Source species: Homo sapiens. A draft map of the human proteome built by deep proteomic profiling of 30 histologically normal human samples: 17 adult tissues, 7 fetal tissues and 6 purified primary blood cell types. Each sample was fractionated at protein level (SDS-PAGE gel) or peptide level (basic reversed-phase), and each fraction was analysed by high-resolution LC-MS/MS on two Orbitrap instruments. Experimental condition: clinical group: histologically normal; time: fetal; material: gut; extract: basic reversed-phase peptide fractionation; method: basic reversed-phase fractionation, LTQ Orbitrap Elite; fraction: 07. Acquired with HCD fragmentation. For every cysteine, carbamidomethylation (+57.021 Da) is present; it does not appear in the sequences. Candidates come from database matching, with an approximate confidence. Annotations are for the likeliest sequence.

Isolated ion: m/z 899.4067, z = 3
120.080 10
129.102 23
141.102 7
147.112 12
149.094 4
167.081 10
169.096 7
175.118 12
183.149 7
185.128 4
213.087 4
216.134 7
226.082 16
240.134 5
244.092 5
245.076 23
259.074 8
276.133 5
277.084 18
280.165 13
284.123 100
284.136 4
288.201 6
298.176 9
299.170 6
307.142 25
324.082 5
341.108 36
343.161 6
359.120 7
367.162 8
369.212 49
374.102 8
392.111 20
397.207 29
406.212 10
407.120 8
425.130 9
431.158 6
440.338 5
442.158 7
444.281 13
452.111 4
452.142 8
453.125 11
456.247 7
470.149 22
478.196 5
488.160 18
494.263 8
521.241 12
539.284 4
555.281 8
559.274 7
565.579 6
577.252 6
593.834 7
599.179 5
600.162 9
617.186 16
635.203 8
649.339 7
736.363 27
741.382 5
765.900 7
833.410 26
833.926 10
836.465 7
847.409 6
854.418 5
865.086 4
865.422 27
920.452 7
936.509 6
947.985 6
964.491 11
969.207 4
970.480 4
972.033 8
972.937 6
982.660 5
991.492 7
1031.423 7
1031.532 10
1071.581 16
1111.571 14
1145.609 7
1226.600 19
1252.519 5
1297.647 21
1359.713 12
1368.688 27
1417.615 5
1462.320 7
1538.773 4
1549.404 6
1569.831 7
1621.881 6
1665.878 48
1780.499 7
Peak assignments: y1 +K at 147.112, y2 +C at 307.142, y3 +V at 406.212, y4 +D at 521.241, y5 +K at 649.339, y6 +S at 736.363, y7 +E at 865.422, y8 +V at 964.491, y13^2+ at 741.382, y15^2+ +PS at 833.410, y19^2+ at 1031.532, b2 +EN at 244.092, b3 +D at 359.120, b4 +E at 488.160, b5 +M[Oxidation] at 635.203, y1-H2O at 129.102, y7-H2O at 847.409, b2-H2O at 226.082, b3-H2O at 341.108, b4-H2O at 470.149, b5-H2O at 617.186, LPS-H2O internal at 280.165, PAD internal at 284.123, LPS internal at 298.176, PSLA internal at 369.212, DEM[Oxidation]-H2O internal at 374.102, DEM[Oxidation] internal at 392.111, PADL internal at 397.207, M[Oxidation]PAD internal at 431.158, PADLP internal at 494.263, PSLAAD internal at 555.281, Imm-F at 120.080
Interpretation: ENDEM[Oxidation]PADLPSLAADFVESKDVCK (0.99)
PTMs: oxidation on M5
Calculated mass: 2695.1993 Da
Error: -0.4 ppm
Share of listed intensity explained: 50%
Cleavages seen: 14 of 23
Protein match: Albumin (ALB, P02768)
Location: 318-341
Taxon: Homo sapiens
Residues whose order the peaks leave open: E1-N2, P6-L9, P10-S11, L12-F16